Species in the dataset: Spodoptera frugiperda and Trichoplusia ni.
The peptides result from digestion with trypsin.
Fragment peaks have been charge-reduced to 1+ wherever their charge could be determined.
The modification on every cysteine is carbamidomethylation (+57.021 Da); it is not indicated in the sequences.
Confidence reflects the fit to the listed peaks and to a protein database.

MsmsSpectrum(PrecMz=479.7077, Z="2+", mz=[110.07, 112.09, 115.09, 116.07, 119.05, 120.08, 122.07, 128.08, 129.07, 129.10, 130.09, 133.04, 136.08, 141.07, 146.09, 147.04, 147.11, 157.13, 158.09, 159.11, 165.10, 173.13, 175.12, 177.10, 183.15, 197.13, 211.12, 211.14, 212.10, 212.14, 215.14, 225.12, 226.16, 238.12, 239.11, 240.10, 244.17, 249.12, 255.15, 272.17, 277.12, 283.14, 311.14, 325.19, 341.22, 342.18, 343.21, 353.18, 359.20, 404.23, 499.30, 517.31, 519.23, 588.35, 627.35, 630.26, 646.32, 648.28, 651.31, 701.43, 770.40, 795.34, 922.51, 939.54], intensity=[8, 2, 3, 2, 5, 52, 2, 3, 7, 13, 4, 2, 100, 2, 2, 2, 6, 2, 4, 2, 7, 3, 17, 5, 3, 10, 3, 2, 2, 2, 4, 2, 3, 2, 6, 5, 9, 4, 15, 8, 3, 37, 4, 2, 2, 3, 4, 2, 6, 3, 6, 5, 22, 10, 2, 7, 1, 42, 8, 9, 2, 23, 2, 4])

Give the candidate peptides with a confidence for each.
YFECSPR
Match probability: 99%

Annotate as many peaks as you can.
136.08 imm Y | 120.08 imm F | 648.28 y5 | 283.14 a2 | 795.34 y6 | 519.23 y4 | 175.12 y1 | 255.15 y2-NH3 | 272.17 y2 | 630.26 y5-H2O | 359.20 y3 | 249.12 int(FE-CO) | 311.14 b2 | 158.09 y1-NH3 | 277.12 int(FE) | 342.18 y3-NH3 | 112.09 imm R-NH3 | 133.04 imm C(cam)

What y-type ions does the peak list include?
y1, y2, y3, y4, y5 and y6.

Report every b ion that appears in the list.
b2.